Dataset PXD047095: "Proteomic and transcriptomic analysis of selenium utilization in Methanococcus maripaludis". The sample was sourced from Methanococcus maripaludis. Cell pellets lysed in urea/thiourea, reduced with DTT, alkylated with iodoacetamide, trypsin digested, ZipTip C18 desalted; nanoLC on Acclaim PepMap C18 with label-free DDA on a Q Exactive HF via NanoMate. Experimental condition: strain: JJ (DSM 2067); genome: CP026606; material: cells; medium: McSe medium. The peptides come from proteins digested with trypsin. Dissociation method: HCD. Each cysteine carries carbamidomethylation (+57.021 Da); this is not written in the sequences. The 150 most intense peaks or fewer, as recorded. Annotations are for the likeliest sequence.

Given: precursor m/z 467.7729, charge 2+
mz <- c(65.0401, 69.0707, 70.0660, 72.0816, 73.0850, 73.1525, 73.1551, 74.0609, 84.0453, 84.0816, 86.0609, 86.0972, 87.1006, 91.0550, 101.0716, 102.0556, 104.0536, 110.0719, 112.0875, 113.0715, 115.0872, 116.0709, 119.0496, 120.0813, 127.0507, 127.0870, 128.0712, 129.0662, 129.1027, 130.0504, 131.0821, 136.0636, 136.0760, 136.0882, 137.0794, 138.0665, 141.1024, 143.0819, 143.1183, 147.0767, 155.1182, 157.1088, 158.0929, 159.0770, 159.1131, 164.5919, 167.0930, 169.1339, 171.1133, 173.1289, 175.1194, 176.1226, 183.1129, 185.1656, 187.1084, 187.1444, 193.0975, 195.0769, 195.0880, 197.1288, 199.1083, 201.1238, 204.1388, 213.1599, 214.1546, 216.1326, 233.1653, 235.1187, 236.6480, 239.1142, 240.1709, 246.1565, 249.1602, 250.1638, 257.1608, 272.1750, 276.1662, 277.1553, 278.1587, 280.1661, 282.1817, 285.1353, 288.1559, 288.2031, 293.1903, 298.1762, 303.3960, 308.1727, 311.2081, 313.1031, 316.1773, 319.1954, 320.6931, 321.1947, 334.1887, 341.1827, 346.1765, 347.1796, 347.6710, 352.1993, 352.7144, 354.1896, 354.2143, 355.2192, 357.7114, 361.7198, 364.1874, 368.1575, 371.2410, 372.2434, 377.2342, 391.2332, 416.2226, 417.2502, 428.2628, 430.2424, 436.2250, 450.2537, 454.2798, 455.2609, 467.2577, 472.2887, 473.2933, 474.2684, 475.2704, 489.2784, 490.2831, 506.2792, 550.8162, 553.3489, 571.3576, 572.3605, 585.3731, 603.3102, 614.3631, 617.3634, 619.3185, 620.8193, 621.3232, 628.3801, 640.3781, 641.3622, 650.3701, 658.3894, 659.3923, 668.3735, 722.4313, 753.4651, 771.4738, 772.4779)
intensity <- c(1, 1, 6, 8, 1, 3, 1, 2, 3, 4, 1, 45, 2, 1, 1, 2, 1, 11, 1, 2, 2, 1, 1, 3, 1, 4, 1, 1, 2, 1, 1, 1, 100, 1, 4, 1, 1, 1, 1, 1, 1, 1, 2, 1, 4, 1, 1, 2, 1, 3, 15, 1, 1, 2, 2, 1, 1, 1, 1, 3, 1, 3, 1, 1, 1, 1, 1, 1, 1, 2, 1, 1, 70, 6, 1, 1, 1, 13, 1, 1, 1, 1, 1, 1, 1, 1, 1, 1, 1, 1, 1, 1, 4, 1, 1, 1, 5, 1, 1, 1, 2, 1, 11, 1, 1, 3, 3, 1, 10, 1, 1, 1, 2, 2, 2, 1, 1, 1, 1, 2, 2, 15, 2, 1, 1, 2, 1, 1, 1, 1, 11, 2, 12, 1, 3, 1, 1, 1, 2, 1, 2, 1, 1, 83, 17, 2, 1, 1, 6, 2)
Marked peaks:
y(1) +R: 175.12
y(3) +PV: 371.24
y(4) +T: 472.29
y(4)++: 236.65
y(5) +V: 571.36
y(6) +S: 658.39
y(7) +L: 771.47
b(2) +YL: 277.16
b(3) +S: 364.19
y(1)-H2O: 157.11
y(1)-NH3: 158.09
y(2)-NH3: 257.16
y(3)-NH3: 354.21
y(4)-H2O: 454.28
y(4)-NH3: 455.26
y(5)-H2O: 553.35
y(6)-H2O: 640.38
y(6)-NH3: 641.36
y(6)-H2O++: 320.69
y(7)-H2O: 753.47
y(7)-H2O++: 377.23
b(3)-H2O: 346.18
a(2): 249.16
internal SV-CO: 159.11
internal PV-CO: 169.13
internal TP-CO: 171.11
internal LS-CO: 173.13
internal LS-H2O: 183.11
internal SV: 187.11
internal PV: 197.13
internal TP: 199.11
internal LS: 201.12
internal VTP-H2O: 280.17
internal SVT: 288.16
internal VTP: 298.18
P immonium: 70.07
V immonium: 72.08
T immonium: 74.06
L/I immonium: 86.10
R-NH3 immonium: 112.09
Y immonium: 136.08
V immonium 13C: 73.09
L/I immonium 13C: 87.10
Y immonium 13C: 137.08
y(1) 13C: 176.12
a(2) 13C: 250.16
b(2) 13C: 278.16
y(6)-H2O++ 13C: 321.19
b(3)-H2O 13C: 347.18
y(3)-NH3 13C: 355.22
y(3) 13C: 372.24
y(4) 13C: 473.29
y(5) 13C: 572.36
y(6) 13C: 659.39
y(7) 13C: 772.48
Peptide: YLSVTPVR (0.99)
Mods: none; Molecular formula: C43H71N11O12; Calculated mass: 933.5284 Da; Mass error: +3.1 ppm; Share of listed intensity explained: 79%; Cleavages seen: 6 of 7; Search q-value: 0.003; Measured neutral mass: 933.531 Da; Order taken from the database: P6-V7